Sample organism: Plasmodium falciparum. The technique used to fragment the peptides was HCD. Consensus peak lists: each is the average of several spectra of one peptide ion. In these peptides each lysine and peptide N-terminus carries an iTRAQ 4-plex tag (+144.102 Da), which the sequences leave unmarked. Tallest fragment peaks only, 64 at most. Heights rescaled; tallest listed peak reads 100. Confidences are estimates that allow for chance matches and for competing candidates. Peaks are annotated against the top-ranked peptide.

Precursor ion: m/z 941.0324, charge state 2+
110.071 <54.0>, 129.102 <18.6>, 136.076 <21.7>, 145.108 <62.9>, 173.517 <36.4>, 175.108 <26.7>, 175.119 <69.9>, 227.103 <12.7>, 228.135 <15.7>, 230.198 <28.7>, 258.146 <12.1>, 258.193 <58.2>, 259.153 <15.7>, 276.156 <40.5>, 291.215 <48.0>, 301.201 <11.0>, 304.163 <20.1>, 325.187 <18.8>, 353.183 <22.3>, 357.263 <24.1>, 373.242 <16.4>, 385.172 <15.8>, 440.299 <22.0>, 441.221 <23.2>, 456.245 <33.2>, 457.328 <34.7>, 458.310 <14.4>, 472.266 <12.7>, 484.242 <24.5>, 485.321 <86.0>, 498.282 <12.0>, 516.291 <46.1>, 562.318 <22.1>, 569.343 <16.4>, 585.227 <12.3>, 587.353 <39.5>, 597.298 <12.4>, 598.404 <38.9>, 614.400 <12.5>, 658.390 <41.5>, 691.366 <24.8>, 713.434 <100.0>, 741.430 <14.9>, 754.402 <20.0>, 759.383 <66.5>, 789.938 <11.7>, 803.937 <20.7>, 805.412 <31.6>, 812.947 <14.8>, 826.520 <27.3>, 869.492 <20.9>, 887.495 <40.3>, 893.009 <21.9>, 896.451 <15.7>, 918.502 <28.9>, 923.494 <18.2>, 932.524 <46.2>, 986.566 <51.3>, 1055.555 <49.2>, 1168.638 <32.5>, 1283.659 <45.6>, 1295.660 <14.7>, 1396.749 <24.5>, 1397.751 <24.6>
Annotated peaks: 175.119 y1 +R | 304.163 y2 +E | 441.221 y3 +H | 691.366 y5 +HI | 805.412 y6 +N | 918.502 y7 +I | 1055.555 y8 +H | 1168.638 y9 +I | 1283.659 y10 +D | 1396.749 y11 +I | 258.193 b1 +L | 485.321 b3 +NI | 598.404 b4 +I | 713.434 b5 +D | 826.520 b6 +I | 803.937 y13-NH3^2+ | 230.198 a1 | 457.328 a3 | 932.524 p-NH3^2+ | 228.135 int(NI) | 456.245 int(NIID) | 110.071 imm. H | 145.108 whole tag | 1397.751 y11 13C
Proposed peptide: LNIIDIHINHIHER, probability 99%
Calculated mass: 1880.0502 Da
Bond coverage: 11 of 13